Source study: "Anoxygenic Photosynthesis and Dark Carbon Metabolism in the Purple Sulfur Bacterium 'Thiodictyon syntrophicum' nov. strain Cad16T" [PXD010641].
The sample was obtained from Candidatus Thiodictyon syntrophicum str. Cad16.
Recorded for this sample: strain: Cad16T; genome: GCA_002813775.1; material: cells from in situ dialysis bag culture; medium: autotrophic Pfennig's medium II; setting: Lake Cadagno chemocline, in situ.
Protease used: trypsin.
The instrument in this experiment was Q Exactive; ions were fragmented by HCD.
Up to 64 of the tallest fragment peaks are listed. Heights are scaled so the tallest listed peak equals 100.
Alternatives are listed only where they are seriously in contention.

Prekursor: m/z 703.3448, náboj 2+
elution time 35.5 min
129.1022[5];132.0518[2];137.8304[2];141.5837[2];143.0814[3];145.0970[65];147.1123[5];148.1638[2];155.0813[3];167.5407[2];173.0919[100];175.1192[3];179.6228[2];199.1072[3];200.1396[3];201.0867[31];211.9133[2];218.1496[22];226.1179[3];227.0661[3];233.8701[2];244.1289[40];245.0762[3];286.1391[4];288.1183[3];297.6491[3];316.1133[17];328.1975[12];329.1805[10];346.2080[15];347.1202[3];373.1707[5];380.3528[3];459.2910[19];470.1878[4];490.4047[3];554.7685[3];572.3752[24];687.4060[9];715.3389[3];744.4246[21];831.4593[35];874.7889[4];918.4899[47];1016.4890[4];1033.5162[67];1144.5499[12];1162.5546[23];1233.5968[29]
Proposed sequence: TAAEDSSGDLLQAK
Probability: 0.99
Runners-up: none close
Formula: C57H96N16O25
Calculated monoisotopic mass: 1404.6733 Da
Bond coverage: 12 of 13
Protein: Molybdenum cofactor biosynthesis protein B (THSYN_22075, A0A2K8UCQ6)
Residues: 25-38
Observed mass: 1404.675 Da
Fragment ions:
m/z 173.0919: b2
m/z 1033.5162: y10
m/z 145.0970: a2
m/z 918.4899: y9
m/z 244.1289: b3
m/z 831.4593: y8
m/z 201.0867: int AE
m/z 1233.5968: y12
m/z 572.3752: y5
m/z 1162.5546: y11
m/z 218.1496: y2
m/z 744.4246: y7
m/z 459.2910: y4
m/z 316.1133: int AED
m/z 346.2080: y3
m/z 328.1975: y3-H2O
m/z 1144.5499: y11-H2O
m/z 329.1805: y3-NH3
m/z 687.4060: y6
m/z 373.1707: b4
m/z 147.1123: y1
m/z 129.1022: y1-H2O
m/z 286.1391: int GDL
m/z 1016.4890: y10-NH3
m/z 470.1878: b5-H2O
m/z 155.0813: b2-H2O
m/z 143.0814: int AA
m/z 245.0762: int ED
m/z 200.1396: y2-H2O
m/z 347.1202: int DSSG
m/z 227.0661: int ED-H2O
m/z 226.1179: b3-H2O